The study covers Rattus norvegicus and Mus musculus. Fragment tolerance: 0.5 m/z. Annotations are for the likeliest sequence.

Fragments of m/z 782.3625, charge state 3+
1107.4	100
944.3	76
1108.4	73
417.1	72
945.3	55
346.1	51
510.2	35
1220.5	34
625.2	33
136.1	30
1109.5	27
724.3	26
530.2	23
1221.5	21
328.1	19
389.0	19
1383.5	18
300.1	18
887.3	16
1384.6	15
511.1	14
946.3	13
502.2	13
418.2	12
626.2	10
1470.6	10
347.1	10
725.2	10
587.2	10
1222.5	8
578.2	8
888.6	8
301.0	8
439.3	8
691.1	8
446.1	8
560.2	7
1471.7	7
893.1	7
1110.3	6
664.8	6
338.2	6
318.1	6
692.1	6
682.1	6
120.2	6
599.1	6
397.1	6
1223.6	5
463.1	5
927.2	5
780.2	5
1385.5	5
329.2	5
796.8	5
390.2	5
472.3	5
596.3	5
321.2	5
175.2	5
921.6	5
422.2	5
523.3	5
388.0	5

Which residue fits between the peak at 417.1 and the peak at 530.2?
The residue mass of leucine or isoleucine (L/I) is 113.1, which matches the gap of 113.1.

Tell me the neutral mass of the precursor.
Evaluating 3 × (m/z − 1.00728) gives 2344.066 Da.

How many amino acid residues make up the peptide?
Peptide length = 22 residues.

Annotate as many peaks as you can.
1107.4 -> y9; 944.3 -> y8; 1108.4 -> y9 isotope; 417.1 -> b4; 945.3 -> y8 isotope; 346.1 -> b3; 510.2 -> y4; 1220.5 -> y10; 625.2 -> y5; 136.1 -> imm. Y; 724.3 -> y6; 530.2 -> b5; 1221.5 -> y10 isotope; 328.1 -> b3-H2O; 389.0 -> a4; 1383.5 -> y11; 887.3 -> y7; 1384.6 -> y11 isotope; 511.1 -> y4 isotope; 502.2 -> a5; 418.2 -> b4 isotope; 1470.6 -> y12; 725.2 -> y6 isotope; 587.2 -> b6; 439.3 -> y3; 1471.7 -> y12 isotope; 338.2 -> y2; 318.1 -> a3

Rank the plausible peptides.
[-17.0265]-QSFAIGGSGSSYIYGYVDATYR
Match confidence: confident, 99%

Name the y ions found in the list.
y2, y3, y4, y5, y6, y7, y8, y9, y10, y11 and y12.

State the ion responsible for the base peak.
The ion y9 accounts for m/z 1107.4: the last 9 residues (YGYVDATYR), charge 1+.